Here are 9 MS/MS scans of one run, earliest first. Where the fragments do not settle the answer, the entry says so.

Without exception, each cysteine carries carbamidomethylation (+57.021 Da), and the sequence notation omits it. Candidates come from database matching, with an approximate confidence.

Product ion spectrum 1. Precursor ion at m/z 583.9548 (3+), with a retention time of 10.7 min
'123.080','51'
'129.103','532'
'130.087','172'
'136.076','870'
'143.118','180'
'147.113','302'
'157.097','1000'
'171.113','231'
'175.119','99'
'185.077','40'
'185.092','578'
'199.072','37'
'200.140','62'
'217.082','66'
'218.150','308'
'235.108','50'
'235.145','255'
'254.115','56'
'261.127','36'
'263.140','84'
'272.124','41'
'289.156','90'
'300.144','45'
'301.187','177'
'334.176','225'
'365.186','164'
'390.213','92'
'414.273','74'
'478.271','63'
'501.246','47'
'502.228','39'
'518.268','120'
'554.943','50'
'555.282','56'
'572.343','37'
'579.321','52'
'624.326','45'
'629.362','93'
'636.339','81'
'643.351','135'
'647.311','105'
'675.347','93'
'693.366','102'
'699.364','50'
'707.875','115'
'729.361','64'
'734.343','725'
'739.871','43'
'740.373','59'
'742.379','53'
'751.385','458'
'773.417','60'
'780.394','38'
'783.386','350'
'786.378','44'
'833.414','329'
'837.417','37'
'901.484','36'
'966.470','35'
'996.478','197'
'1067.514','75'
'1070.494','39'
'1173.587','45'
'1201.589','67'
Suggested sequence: SPSEERVGAGSGGTLM(ox)AK
ID confidence: confident
Cleavages seen: 13 of 17 | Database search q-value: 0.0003 | From protein: Peptidoglycan-associated protein (pal, A0A0K2GHI3) | Residues: 95-112 | Observed mass: 1748.843 Da | Order taken from the database: E5-A9
Ions assigned: 129.10 = y(1)-H2O, 130.09 = y(1)-NH3, 147.11 = y(1), 157.10 = a(2), 185.09 = b(2), 200.14 = y(2)-H2O, 218.15 = y(2), 254.12 = b(3)-H2O, 272.12 = b(3), 301.19 = y(3)-CH4SO, 365.19 = y(3), 414.27 = y(4)-CH4SO, 478.27 = y(4), 502.23 = internal SEER, 554.94 = y(17)^3, 555.28 = y(17)^3 M+1, 572.34 = y(6)-CH4SO, 579.32 = y(5), 629.36 = y(7)-CH4SO, 636.34 = y(6), 643.35 = y(14)-CH4SO^2, 675.35 = y(14)^2, 693.37 = y(7), 739.87 = y(15)^2, 740.37 = y(15)^2 M+1, 751.39 = y(16)-CH4SO^2, 773.42 = y(9)-CH4SO, 780.39 = y(8), 783.39 = y(16)^2, 837.42 = y(9)

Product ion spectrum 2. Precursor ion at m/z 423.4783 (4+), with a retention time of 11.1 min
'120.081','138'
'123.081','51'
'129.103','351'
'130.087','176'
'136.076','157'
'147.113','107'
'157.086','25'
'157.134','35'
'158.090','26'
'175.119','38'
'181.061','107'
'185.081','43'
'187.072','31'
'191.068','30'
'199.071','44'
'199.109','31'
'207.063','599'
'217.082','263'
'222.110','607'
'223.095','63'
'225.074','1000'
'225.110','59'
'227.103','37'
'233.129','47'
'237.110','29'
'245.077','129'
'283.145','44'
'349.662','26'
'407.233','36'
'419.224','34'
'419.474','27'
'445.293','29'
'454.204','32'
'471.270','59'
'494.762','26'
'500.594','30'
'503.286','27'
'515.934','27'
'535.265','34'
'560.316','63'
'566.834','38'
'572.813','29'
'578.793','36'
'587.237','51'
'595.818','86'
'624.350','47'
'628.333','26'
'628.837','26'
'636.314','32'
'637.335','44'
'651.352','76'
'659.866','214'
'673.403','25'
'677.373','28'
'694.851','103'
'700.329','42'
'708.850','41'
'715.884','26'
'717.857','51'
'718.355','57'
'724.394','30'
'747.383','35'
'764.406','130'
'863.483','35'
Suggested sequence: KDEADRIVSNRPYK
ID confidence: confident
Cleavages seen: 9 of 13 | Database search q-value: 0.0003 | From protein: Uncharacterized protein (NITMOv2_0954, A0A0K2G8V4) | Residues: 189-202 | Observed mass: 1689.884 Da | Order taken from the database: K1-D2, R6-I7, N10-R11, P12-Y13
Ions assigned: 129.10 = y(1)-H2O, 130.09 = y(1)-NH3, 136.08 = imm. Y, 147.11 = y(1), 227.10 = b(2)-NH3, 349.66 = b(6)-NH3^2, 407.23 = y(3), 419.22 = parent-NH3^4, 419.47 = parent-NH3^4 M+1, 566.83 = y(9)^2, 624.35 = y(10)^2, 651.35 = y(11)-NH3^2, 659.87 = y(11)^2, 677.37 = y(5), 715.88 = y(12)-NH3^2, 724.39 = y(12)^2, 747.38 = y(6)-NH3, 764.41 = y(6), 863.48 = y(7)

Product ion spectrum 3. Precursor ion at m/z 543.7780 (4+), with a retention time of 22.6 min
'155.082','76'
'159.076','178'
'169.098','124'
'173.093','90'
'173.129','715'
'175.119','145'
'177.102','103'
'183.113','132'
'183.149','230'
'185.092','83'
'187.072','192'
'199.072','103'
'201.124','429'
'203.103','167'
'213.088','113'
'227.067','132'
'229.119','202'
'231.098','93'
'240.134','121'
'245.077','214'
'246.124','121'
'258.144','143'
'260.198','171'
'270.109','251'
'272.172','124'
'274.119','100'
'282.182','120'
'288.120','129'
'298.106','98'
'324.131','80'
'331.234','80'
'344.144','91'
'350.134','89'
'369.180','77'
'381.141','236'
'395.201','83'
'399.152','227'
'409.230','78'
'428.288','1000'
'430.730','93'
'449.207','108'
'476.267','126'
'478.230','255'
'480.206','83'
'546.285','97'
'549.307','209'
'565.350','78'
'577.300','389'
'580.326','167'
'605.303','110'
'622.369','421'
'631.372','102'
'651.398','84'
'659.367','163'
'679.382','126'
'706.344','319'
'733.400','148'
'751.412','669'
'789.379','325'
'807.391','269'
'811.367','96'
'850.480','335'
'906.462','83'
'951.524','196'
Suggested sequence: KEGYVETVEDATVEGHPALK
ID confidence: confident
Cleavages seen: 14 of 19 | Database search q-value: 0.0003 | From protein: Small ribosomal subunit protein uS8 (rpsH, A0A0K2G9M0) | Residues: 41-60 | Observed mass: 2171.083 Da | Order taken from the database: K1-E2, G3-Y4, E9-A11, L19-K20
Ions assigned: 155.08 = internal AT-H2O, 159.08 = internal EG-CO, 169.10 = internal PA, 173.09 = internal AT, 173.13 = internal TV-CO, 183.11 = internal TV-H2O, 187.07 = internal EG, 201.12 = internal TV, 203.10 = internal ET-CO, 213.09 = internal ET-H2O, 227.07 = internal ED-H2O, 229.12 = internal VE, 231.10 = internal ET, 240.13 = b(2)-H2O, 245.08 = internal ED, 258.14 = b(2), 260.20 = y(2), 270.11 = internal DAT-H2O, 282.18 = internal PAL, 288.12 = internal DAT, 324.13 = internal EGH, 331.23 = y(3), 344.14 = internal VED, 350.13 = internal EGY, 428.29 = y(4), 449.21 = internal EGYV, 476.27 = y(9)^2, 478.23 = b(4), 549.31 = a(5), 565.35 = y(5), 577.30 = b(5), 622.37 = y(6), 706.34 = b(6), 733.40 = y(7)-H2O, 751.41 = y(7), 789.38 = b(7)-H2O, 807.39 = b(7), 850.48 = y(8), 906.46 = b(8), 951.52 = y(9)

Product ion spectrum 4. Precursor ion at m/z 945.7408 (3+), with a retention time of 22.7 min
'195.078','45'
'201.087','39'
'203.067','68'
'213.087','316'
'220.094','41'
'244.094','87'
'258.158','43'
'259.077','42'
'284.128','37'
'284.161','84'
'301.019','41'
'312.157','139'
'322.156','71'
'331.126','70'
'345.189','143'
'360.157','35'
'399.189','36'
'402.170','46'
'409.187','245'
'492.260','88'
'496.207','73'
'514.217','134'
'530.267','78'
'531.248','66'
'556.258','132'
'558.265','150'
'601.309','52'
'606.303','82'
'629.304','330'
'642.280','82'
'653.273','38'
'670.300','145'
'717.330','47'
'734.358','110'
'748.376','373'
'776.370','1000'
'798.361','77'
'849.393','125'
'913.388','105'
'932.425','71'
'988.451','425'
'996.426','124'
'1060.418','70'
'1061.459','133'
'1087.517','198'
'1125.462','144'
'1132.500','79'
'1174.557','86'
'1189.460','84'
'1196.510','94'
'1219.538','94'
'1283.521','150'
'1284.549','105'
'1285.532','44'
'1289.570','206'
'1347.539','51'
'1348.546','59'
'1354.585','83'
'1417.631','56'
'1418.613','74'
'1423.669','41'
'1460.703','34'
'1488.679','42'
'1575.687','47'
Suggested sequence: RSGQEAFPDVSDQASAEM(ox)DQNFSM(ox)R
ID confidence: confident
Cleavages seen: 18 of 24 | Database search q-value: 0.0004 | From protein: Putative RNA polymerase-binding protein DksA (NITMOv2_0208, A0A0K2G7Q6) | Residues: 63-87 | Observed mass: 2834.201 Da | Order taken from the database: R1-E5, P8-D9, M24-R25
Ions assigned: 201.09 = internal EA, 203.07 = internal SD, 213.09 = internal PD, 244.09 = internal DQ, 258.16 = y(2)-CH4SO, 312.16 = internal PDV, 322.16 = y(2), 331.13 = internal SDQ, 345.19 = y(3)-CH4SO, 360.16 = internal FPD, 399.19 = internal PDVS, 409.19 = y(3), 492.26 = y(4)-CH4SO, 514.22 = internal PDVSD, 530.27 = a(5), 556.26 = y(4), 558.27 = b(5), 601.31 = a(6), 606.30 = y(5)-CH4SO, 629.30 = b(6), 642.28 = internal PDVSDQ, 653.27 = y(5)-NH3, 670.30 = y(5), 734.36 = y(6)-CH4SO, 748.38 = a(7), 776.37 = b(7), 798.36 = y(6), 849.39 = y(7)-CH4SO, 913.39 = y(7), 988.45 = b(9), 996.43 = y(8)-CH4SO, 1060.42 = y(8), 1087.52 = b(10), 1125.46 = y(9)-CH4SO, 1174.56 = b(11), 1189.46 = y(9), 1196.51 = y(10)-CH4SO, 1289.57 = b(12), 1347.54 = y(11), 1348.55 = y(11) M+1, 1417.63 = b(13), 1488.68 = b(14), 1575.69 = b(15)

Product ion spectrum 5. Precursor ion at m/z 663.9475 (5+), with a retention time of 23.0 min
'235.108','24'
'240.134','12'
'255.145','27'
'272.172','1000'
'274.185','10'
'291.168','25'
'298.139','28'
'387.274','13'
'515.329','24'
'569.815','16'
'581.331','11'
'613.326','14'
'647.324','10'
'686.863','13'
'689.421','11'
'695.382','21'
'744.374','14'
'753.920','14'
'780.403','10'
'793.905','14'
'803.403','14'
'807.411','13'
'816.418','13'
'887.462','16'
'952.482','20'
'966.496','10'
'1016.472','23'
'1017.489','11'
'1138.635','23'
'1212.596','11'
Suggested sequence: KAPAEPDTHPRVETTVVDFSPSHQALTLSGK
ID confidence: tentative
Observed mass: 3314.701 Da
Ions assigned: 240.13 = b(5)-H2O^2, 291.17 = y(3), 569.82 = y(11)^2, 613.33 = y(12)^2, 686.86 = y(13)^2, 689.42 = y(7), 744.37 = y(14)^2, 793.91 = y(15)^2, 807.41 = b(15)-NH3^2, 1138.64 = y(11)

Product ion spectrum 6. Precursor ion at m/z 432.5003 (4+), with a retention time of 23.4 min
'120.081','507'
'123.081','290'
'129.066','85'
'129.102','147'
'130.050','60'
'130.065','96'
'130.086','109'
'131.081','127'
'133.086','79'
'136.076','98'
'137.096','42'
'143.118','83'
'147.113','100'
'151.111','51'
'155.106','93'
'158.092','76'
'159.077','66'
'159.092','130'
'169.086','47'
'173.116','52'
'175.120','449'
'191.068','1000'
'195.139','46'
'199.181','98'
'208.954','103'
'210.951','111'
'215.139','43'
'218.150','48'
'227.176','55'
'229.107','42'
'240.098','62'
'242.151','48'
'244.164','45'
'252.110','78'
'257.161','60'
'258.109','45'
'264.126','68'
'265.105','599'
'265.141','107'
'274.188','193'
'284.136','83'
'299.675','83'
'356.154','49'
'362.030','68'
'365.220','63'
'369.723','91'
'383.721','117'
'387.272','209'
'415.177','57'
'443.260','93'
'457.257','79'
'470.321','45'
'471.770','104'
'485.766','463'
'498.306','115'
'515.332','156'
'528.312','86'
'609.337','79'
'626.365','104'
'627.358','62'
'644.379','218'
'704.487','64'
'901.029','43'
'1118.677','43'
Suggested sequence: RVRGEPAFGIEQLVR
ID confidence: confident
Cleavages seen: 9 of 14 | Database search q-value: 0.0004 | From protein: Putative Acyl-CoA dehydrogenase (NITMOv2_0068, A0A0K2G6F5) | Residues: 426-440 | Observed mass: 1725.972 Da | Order taken from the database: R1-E5, P6-A7
Ions assigned: 120.08 = imm. F, 158.09 = y(1)-NH3, 175.12 = y(1), 257.16 = y(2)-NH3, 274.19 = y(2), 299.68 = b(5)^2, 383.72 = b(7)^2, 387.27 = y(3), 457.26 = b(8)^2, 485.77 = b(9)^2, 498.31 = y(4)-NH3, 515.33 = y(4), 626.37 = y(5)-H2O, 644.38 = y(5)

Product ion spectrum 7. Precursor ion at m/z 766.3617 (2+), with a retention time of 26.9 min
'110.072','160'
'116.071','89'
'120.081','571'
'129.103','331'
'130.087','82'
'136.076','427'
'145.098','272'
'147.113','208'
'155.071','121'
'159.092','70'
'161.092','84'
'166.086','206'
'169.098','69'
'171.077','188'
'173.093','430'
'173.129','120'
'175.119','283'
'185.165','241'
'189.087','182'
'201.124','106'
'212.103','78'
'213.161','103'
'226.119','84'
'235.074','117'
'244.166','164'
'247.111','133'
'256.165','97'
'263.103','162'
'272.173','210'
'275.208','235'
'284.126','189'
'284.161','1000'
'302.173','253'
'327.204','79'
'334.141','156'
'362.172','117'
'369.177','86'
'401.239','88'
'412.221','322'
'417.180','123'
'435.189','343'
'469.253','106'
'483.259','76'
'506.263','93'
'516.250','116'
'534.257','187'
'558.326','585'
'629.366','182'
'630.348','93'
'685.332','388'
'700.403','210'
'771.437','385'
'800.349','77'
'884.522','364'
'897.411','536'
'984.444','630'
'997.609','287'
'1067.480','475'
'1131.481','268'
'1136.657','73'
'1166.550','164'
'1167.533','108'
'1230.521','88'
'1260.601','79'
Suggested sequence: STLVM(ox)SPDSEFFR
ID confidence: confident
Cleavages seen: 8 of 12 | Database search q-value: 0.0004 | From protein: Protein HflC (hflC, A0A0K2GHW4) | Residues: 269-281 | Observed mass: 1530.709 Da | Order taken from the database: S1-T2, P7-D8, S9-E10
Ions assigned: 120.08 = imm. F, 161.09 = a(2), 171.08 = b(2)-H2O, 175.12 = y(1), 189.09 = b(2), 284.16 = b(3)-H2O, 302.17 = b(3), 401.24 = b(4), 469.25 = y(3), 685.33 = y(5), 897.41 = y(7), 984.44 = y(8), 1067.48 = y(9)-CH4SO, 1131.48 = y(9), 1166.55 = y(10)-CH4SO
Apparently also in the isolation window: TAFDVILAAAPADKK (2+, m/z 765.93): 147.11 = y(1), 173.09 = b(2), 275.21 = y(2), 435.19 = b(4), 534.26 = b(5), 558.33 = y(5), 629.37 = y(6), 700.40 = y(7), 771.44 = y(8), 884.52 = y(9), 997.61 = y(10)

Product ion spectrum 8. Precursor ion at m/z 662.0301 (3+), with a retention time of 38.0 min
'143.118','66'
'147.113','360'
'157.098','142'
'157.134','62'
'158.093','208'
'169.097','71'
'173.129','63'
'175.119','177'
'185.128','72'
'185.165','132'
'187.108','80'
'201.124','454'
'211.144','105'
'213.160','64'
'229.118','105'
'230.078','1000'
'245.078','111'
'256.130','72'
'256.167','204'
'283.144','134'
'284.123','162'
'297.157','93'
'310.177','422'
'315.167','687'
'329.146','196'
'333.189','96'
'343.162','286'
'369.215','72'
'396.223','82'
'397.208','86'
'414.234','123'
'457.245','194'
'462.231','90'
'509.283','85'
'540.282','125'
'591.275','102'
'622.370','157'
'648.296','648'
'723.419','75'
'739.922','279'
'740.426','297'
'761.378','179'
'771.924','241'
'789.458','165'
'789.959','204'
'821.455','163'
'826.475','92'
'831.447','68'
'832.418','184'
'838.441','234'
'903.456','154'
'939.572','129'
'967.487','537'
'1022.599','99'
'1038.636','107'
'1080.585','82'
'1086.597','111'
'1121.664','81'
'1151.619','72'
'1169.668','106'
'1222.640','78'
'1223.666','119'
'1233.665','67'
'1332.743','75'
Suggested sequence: GGDIVGVVSVRDLLM(ox)FYK
ID confidence: fairly confident
Cleavages seen: 6 of 17 | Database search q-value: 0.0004 | From protein: CBS domain-containing protein (NITMOv2_1735, A0A0K2GB32) | Residues: 107-124 | Observed mass: 1983.068 Da | Order taken from the database: G1-D3, G6-M15
Ions assigned: 147.11 = y(1), 230.08 = b(3), 256.17 = internal VGV, 310.18 = y(2), 315.17 = a(4), 343.16 = b(4), 457.25 = y(3), 540.28 = y(4)-CH4SO, 739.92 = y(13)-CH4SO^2, 740.43 = y(13)-CH4SO^2 M+1, 771.92 = y(13)^2, 789.46 = y(14)-CH4SO^2, 789.96 = y(14)-CH4SO^2 M+1, 821.46 = y(14)^2

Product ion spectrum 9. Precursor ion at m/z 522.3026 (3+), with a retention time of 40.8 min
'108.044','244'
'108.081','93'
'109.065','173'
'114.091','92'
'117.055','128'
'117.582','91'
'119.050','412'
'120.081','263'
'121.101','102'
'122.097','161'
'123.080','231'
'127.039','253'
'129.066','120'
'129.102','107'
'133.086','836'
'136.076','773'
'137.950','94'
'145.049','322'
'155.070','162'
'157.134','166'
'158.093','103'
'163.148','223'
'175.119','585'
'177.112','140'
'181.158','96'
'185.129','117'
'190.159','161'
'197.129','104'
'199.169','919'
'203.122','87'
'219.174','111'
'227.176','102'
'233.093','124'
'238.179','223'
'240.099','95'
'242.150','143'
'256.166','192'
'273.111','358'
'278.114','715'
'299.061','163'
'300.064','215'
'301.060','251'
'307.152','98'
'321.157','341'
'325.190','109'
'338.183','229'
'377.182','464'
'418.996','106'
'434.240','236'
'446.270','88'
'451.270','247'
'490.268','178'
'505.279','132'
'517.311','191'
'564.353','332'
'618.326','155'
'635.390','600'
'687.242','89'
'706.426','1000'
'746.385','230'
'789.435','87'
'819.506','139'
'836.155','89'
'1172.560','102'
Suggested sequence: YNVLQQIAALLYR
ID confidence: confident
Cleavages seen: 11 of 12 | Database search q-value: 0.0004 | From protein: NAD-dependent aldehyde dehydrogenase (NITMOv2_4299, A0A0K2GIB6) | Residues: 65-77 | Observed mass: 1563.886 Da | Order taken from the database: Y1-N2
Ions assigned: 136.08 = imm. Y, 157.13 = internal IA-CO, 158.09 = y(1)-NH3, 175.12 = y(1), 185.13 = internal IA, 227.18 = internal LL, 242.15 = internal LQ, 256.17 = internal IAA, 278.11 = b(2), 321.16 = y(2)-NH3, 338.18 = y(2), 377.18 = b(3), 434.24 = y(3)-NH3, 451.27 = y(3), 490.27 = b(4), 564.35 = y(4), 618.33 = b(5), 635.39 = y(5), 706.43 = y(6), 746.39 = b(6), 819.51 = y(7)

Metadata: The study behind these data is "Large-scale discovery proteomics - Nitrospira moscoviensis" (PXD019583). The analysed material came from Nitrospira moscoviensis. Recorded for this sample: strain: M-1; genome: NZ_CP011801.1; material: cells; medium: NOB mineral salts medium with nitrite; setting: membrane bioreactor, steady state; extract: membrane protein fraction (DDM solubilised). Protease for the digest: trypsin. Acquisition was done on Q Exactive.